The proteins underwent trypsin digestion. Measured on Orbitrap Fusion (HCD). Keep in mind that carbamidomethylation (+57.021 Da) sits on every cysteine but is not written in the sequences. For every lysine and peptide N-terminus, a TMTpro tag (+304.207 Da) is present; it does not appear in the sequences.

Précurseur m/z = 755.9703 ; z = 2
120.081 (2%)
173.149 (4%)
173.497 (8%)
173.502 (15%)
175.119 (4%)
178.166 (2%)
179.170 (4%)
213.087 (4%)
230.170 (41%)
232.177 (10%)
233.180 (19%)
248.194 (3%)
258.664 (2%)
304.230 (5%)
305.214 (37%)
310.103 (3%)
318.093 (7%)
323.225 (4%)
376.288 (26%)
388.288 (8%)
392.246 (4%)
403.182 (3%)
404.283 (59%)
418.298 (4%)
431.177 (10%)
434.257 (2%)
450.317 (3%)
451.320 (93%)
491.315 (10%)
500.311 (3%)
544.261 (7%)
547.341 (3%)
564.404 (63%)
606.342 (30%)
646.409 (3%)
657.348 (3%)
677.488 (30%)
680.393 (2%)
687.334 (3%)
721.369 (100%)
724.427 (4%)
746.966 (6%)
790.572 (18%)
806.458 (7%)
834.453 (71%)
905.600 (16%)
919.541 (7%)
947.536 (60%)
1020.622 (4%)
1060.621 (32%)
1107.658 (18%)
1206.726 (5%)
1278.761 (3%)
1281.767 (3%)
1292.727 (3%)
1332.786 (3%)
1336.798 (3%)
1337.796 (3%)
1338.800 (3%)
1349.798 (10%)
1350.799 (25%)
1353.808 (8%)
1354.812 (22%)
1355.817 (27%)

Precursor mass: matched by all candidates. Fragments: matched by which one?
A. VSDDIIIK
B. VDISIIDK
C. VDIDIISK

VSDDIIIK, option A. A count of matched b and y ions gives 14 for A, 4 for B and 4 for C.

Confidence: near certain
Fragment matches:
451.320,y1 +K
564.404,y2 +I
677.488,y3 +I
790.572,y4 +I
905.600,y5 +D
1020.622,y6 +D
1107.658,y7 +S
404.283,b1 +V
491.315,b2 +S
606.342,b3 +D
721.369,b4 +D
834.453,b5 +I
947.536,b6 +I
1060.621,b7 +I
376.288,a1
806.458,a5
919.541,a6
746.966,prec-H2O²⁺
318.093,internal SDD
431.177,internal SDDI
305.214,cleaved tag